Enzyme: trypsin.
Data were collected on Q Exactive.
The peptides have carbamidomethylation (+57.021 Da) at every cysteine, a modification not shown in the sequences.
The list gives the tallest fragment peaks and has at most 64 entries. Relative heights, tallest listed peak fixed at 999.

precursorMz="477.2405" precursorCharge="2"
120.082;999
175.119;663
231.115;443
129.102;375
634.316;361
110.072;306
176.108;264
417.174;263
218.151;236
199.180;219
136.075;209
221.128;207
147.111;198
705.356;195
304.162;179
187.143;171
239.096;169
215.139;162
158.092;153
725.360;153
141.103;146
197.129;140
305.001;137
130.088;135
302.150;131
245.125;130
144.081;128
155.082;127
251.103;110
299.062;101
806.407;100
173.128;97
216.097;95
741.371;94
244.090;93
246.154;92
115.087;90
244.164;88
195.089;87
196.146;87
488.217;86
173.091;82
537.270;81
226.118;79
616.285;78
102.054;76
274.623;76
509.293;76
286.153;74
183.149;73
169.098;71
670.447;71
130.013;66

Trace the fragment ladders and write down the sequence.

Neutral mass 952.466 Da (precursor m/z 477.2405, 2+).

y ladder (C-terminus first), start = water + proton (19.018):
y1 147.111: +128.093 = K
y2 218.151: +71.040 = A
y(n) 537.270: +319.119 = residues left unassigned
y(n) 634.316: +97.046 = P
y(n) 705.356: +71.040 = A
y(n) 806.407: +101.051 = T
Difference between MH+ and the last y ion: 147.07 = F

These singly charged ions give only part of the sequence: FTAP(319.119 Da)AK.

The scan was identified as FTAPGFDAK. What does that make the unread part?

The gap of 319.119 is GFD, calculated 319.117.
Calculated mass 952.465 Da; observed 952.466 Da.

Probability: 99%
Ion assignments: y1+ = 147.111; y2+ = 218.151; y5+ = 537.270; y6+ = 634.316; y7+ = 705.356; y8+ = 806.407; y1-H2O+ = 129.102; y1-NH3+ = 130.088; b2-H2O+ = 231.115; b3-H2O+ = 302.150; a2+ = 221.128; int. APG = 226.118; int. PGFDA = 488.217; Imm-F = 120.082